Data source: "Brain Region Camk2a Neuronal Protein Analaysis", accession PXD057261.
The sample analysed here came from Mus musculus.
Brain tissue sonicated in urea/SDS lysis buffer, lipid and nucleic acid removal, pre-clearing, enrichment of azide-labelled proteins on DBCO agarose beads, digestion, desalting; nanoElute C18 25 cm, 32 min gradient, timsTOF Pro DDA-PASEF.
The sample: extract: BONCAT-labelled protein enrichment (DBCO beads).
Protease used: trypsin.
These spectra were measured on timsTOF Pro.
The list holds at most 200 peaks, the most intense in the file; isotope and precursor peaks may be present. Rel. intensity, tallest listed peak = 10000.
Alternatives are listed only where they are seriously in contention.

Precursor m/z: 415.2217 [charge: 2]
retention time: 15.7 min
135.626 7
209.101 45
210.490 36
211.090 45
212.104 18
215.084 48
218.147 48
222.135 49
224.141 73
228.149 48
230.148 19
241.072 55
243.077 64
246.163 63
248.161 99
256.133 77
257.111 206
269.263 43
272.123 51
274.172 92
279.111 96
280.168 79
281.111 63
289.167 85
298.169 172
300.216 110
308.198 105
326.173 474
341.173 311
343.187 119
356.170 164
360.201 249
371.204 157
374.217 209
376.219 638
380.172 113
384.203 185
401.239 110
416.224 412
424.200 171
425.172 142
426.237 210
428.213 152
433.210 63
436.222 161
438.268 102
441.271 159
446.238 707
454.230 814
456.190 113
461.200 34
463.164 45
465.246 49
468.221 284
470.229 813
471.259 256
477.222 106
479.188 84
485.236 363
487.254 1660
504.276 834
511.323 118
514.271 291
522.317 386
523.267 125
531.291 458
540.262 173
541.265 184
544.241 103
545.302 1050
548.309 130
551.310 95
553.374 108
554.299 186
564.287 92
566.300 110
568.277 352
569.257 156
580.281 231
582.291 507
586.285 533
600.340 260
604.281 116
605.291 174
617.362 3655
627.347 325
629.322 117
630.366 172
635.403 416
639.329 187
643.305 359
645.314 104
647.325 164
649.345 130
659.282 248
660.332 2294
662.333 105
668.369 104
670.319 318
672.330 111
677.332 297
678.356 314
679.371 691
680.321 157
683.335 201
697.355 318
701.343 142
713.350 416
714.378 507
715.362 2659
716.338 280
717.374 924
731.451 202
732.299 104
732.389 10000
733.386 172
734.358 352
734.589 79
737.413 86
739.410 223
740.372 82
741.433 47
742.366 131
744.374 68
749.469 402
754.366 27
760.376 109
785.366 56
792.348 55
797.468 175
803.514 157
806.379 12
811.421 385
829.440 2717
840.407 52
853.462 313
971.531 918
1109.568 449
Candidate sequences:
1) PDLQQTK 0.99
Chemical formula: C35H60N10O13
Precursor mass error: -6.4 ppm
Intensity explained: 51%
From protein: SH3 and multiple ankyrin repeat domains protein 3 (Shank3, Q4ACU6)
Species: Mus musculus
Precursor neutral mass: 828.429 Da
Cleavage: one end was not made by the enzyme
Order not shown by the fragments: none
Labelled peaks: y2-H2O = 230.15 | y2 = 248.16 | b3 = 326.17 | y3 = 376.22 | a4 = 426.24 | b4-H2O = 436.22 | b4 = 454.23 | int(LQQT) = 471.26 | int(DLQQ) = 485.24 | y4-NH3 = 487.25 | y4 = 504.28 | b5 = 582.29 | y5-NH3 = 600.34 | y5 = 617.36 | b6 = 683.34 | y6-H2O = 714.38 | y6-NH3 = 715.36 | y6 = 732.39 | y6 isotope = 733.39 | precursor = 829.44